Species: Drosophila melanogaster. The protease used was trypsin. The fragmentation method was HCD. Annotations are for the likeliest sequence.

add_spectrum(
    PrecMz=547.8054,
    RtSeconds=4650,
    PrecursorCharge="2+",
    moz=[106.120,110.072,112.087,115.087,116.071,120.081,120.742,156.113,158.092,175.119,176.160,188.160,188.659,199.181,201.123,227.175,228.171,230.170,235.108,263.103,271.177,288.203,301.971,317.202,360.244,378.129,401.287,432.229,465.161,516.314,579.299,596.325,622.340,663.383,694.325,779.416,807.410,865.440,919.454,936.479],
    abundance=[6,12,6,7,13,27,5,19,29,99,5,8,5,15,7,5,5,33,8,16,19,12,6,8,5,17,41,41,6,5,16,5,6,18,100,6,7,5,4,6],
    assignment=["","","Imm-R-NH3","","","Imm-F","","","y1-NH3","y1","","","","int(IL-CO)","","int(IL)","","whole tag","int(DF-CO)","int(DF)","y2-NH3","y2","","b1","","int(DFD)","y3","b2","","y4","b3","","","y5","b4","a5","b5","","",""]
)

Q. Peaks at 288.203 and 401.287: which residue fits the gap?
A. Between the peaks lies a gap of 113.084, matching leucine or isoleucine (L/I), for which the residue mass is 113.084.

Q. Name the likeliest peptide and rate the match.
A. {"(tmt)-SDFDILR": "99%"}

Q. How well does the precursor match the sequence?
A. The calculated m/z equals 547.8058; accordingly, the error equals -0.7 ppm.

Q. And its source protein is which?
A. WD repeat-containing protein 26 homolog (CG7611, Q7K0L4), residues 479 to 485 (not unique: other genes encoding it, 2).

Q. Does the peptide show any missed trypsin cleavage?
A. No missed cleavages.

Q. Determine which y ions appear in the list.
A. y1, y2, y3, y4 and y5.